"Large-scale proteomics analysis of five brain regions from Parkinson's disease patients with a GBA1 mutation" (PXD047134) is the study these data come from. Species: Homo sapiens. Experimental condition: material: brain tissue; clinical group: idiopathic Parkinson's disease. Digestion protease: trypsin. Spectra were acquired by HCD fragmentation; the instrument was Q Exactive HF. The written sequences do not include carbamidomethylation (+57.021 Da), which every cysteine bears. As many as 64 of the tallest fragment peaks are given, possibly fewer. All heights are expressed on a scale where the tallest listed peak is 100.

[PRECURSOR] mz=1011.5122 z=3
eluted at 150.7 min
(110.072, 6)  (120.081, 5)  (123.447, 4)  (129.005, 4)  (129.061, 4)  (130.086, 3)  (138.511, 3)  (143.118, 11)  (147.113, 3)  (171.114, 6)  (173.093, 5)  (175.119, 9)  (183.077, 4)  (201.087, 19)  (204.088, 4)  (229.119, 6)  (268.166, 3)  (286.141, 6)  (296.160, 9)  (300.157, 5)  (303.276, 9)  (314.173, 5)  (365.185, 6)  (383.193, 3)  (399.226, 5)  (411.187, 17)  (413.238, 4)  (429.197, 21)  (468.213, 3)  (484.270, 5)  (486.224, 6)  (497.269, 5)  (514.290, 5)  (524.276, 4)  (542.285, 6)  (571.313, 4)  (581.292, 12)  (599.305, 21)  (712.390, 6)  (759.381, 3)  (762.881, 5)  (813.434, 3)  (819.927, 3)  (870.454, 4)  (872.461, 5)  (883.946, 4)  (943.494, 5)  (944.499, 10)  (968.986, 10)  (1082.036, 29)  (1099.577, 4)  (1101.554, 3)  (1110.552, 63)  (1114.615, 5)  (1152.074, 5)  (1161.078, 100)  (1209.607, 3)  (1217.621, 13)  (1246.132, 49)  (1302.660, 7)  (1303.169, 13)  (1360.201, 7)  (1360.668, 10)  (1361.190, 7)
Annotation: y1 +R at 175.119, y4 +ATH at 484.270, y13++ at 762.881, y15++ +EI at 883.946, y17++ +GI at 968.986, y19++ +PE at 1082.036, y21++ +TG at 1161.078, y22++ +I at 1217.621, y23++ +G at 1246.132, y24++ +L at 1302.660, y25++ +D at 1360.201, b2 +EA at 201.087, b3 +L at 314.173, b4 +D at 429.197, b5 +L at 542.285, b6 +G at 599.305, b7 +I at 712.390, b8 +T at 813.434, b9 +G at 870.454, b21++ at 1110.552, b26++ at 1361.190, y21-H2O++ at 1152.074, b2-H2O at 183.077, b3-H2O at 296.160, b4-H2O at 411.187, b5-H2O at 524.276, b6-H2O at 581.292, b21-H2O++ at 1101.554, a2 at 173.093, a5 at 514.290, a6 at 571.313, int LG-CO at 143.118, int LG at 171.114, int LD at 229.119, int DLG at 286.141, int ALD at 300.157, int LDLG at 399.226, int ALDL at 413.238, imm H at 110.072, y24++ M+1 at 1303.169
Peptide candidates: {"EALDLGITGPEGIEISRPEELEAEATHR": 0.99}
Mods: none; Molecular formula: C129H210N36O48; Theoretical neutral mass: 3031.5098 Da; Error: +1.6 ppm; Backbone bonds with an ion: 15 of 27; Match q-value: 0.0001; Precursor neutral mass: 3031.515 Da